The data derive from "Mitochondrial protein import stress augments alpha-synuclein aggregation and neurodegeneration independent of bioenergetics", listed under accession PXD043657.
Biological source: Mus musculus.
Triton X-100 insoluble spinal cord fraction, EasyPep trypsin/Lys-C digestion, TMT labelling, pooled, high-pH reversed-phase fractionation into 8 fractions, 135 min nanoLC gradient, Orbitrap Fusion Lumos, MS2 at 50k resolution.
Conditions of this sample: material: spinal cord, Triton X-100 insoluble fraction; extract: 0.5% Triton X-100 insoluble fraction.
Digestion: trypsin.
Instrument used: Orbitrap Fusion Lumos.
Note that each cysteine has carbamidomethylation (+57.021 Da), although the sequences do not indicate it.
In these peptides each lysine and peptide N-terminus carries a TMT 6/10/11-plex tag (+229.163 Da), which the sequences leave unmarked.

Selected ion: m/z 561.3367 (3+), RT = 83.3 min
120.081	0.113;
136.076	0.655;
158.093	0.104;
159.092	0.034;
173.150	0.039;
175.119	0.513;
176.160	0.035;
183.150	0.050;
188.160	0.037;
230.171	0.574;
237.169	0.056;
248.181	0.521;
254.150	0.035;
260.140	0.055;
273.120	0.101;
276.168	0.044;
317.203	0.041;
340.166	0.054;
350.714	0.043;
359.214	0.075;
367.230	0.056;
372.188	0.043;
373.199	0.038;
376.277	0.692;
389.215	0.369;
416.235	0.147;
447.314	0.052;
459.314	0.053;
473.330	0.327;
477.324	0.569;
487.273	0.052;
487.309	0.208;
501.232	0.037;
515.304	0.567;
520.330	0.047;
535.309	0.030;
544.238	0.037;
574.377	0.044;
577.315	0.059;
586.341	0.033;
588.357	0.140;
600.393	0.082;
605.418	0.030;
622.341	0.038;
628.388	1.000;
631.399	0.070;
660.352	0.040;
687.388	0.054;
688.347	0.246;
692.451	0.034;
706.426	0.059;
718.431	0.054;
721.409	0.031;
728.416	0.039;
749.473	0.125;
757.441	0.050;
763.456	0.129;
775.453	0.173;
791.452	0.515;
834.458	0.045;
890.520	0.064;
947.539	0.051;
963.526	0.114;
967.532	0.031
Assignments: 376.277 (y1), 230.171 (tag ion), 473.330 (y2), 688.347 (b5), 237.169 (y2 2+), 574.377 (y3), 317.203 (b1), 660.352 (a5)
Assignment: SAGDQPPLLTPK - 90%
Modifications: only the fixed ones; Chemical formula: C70[13C]8H130N16[15N]2O22; Monoisotopic mass: 1680.9816 Da; Intensity explained: 20%; Bond coverage: 5 of 11; From protein: [F-actin]-monooxygenase MICAL3 (Mical3, Q8CJ19); Position in protein: 1392-1403; Taxon: Mus musculus; Observed mass: 1680.988 Da; Stretches of unproven order: A2-Q5, P6-L9